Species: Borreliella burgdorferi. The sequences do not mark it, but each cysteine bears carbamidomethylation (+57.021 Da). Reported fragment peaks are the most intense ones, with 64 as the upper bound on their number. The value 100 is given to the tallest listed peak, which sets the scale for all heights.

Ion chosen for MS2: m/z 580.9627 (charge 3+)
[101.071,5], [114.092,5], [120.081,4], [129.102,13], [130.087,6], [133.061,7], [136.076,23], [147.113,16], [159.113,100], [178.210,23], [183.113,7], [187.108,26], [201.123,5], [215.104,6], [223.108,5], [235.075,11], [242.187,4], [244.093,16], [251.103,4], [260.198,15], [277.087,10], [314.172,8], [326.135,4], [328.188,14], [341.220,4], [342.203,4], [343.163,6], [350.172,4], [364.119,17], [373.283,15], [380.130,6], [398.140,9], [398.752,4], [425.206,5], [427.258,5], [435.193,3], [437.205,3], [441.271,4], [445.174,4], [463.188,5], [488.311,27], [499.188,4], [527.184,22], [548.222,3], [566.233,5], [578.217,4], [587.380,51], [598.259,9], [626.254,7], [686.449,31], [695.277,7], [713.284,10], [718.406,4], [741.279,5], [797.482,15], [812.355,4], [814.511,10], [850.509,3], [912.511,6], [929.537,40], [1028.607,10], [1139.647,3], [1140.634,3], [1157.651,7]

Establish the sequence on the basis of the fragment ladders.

The 3+ precursor ion, m/z 580.9627, has neutral mass 1739.866 Da.

In the y series, reading runs from the C-terminus and begins at water plus a proton (19.018):
y1 147.113: +128.095 = K
y2 260.198: +113.085 = L/I
y3 373.283: +113.085 = L/I
y4 488.311: +115.028 = D
y5 587.380: +99.069 = V
y6 686.449: +99.069 = V
y7 814.511: +128.062 = Q
y8 929.537: +115.026 = D
y9 1028.607: +99.070 = V
y10 1157.651: +129.044 = E
Subtract the last y ion from the whole peptide (MH+): 583.22 = a stretch that the mass alone does not identify

b series, N-terminal end first, starting from the mass of a proton (1.007):
b2 187.108: +186.101 = a gap (could be S + V, in either order)
b3 350.172: +163.064 = Y
b4 437.205: +87.033 = S
b6 713.284: +276.079 = a gap (could be E + M(+15.99), in either order)
b7 812.355: +99.071 = V

Joining the ladders at b 437.205 and y 1157.651: 147.02 = M(+15.99)

What the steps support is {186.101}YSM[Oxidation]EVDQVVDLLK; they leave the rest open. Each L may be isoleucine.

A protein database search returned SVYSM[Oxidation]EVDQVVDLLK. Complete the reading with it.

SV weighs 186.100, for the gap of 186.101.
The whole peptide comes to 1739.865 Da, against 1739.866 measured.

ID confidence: 99%
Matched peaks: 147.113 (y(1)), 260.198 (y(2)), 373.283 (y(3)), 488.311 (y(4)), 587.380 (y(5)), 686.449 (y(6)), 814.511 (y(7)), 929.537 (y(8)), 1028.607 (y(9)), 1157.651 (y(10)), 187.108 (b(2)), 350.172 (b(3)), 437.205 (b(4)), 713.284 (b(6)), 812.355 (b(7)), 129.102 (y(1)-H2O), 130.087 (y(1)-NH3), 242.187 (y(2)-H2O), 797.482 (y(7)-NH3), 398.752 (y(7)-H2O^2), 912.511 (y(8)-NH3), 1139.647 (y(10)-H2O), 566.233 (b(5)-H2O), 695.277 (b(6)-H2O), 159.113 (a(2)), 215.104 (int. VD), 223.108 (int. YS-CO), 235.075 (int. SM[Oxidation]), 244.093 (int. DQ), 251.103 (int. YS), 277.087 (int. M[Oxidation]E), 314.172 (int. VVD), 328.188 (int. VDL), 342.203 (int. DLL), 343.163 (int. VDQ), 364.119 (int. SM[Oxidation]E), 380.130 (int. YSM[Oxidation]-H2O), 398.140 (int. YSM[Oxidation]), 427.258 (int. VVDL), 441.271 (int. VDLL), 463.188 (int. SM[Oxidation]EV), 527.184 (int. YSM[Oxidation]E), 101.071 (imm(Q)), 136.076 (imm(Y)), 1140.634 (y(10)-H2O 13C)